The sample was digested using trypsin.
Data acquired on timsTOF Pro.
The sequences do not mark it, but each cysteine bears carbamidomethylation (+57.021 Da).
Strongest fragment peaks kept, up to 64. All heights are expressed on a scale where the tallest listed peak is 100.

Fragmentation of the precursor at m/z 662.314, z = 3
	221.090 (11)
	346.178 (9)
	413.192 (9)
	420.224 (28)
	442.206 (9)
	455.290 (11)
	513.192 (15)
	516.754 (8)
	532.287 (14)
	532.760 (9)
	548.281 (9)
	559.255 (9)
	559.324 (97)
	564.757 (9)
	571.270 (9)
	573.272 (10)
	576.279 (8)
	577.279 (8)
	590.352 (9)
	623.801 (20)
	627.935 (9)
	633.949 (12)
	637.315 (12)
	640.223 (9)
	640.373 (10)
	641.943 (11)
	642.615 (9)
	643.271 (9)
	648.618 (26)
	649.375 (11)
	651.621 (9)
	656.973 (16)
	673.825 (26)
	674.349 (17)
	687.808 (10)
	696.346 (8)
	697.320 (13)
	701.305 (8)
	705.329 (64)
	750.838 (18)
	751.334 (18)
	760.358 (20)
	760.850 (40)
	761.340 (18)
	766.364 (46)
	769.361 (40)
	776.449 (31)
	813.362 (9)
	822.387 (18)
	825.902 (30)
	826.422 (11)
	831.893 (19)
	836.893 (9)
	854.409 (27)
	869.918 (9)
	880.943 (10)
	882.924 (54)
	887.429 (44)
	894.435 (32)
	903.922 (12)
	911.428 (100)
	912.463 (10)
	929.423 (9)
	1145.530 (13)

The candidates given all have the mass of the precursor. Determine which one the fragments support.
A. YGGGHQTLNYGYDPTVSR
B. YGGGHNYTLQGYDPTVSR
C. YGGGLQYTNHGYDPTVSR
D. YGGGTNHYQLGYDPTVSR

Best fit: C

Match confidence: almost certain, 99%
Interpreted peaks: 911.428: y17 2+, 559.324: y5, 705.329: y12 2+, 882.924: y16 2+, 769.361: y13 2+, 760.850: y13-NH3 2+, 894.435: y8, 825.902: y14 2+, 854.409: y15 2+, 623.801: y11 2+, 760.358: y13-H2O 2+, 822.387: b8-H2O, 674.349: y6, 1145.530: y10, 221.090: b2, 573.272: y10 2+, 548.281: a6, 564.757: y10-NH3 2+, 559.255: b6-NH3, 576.279: b6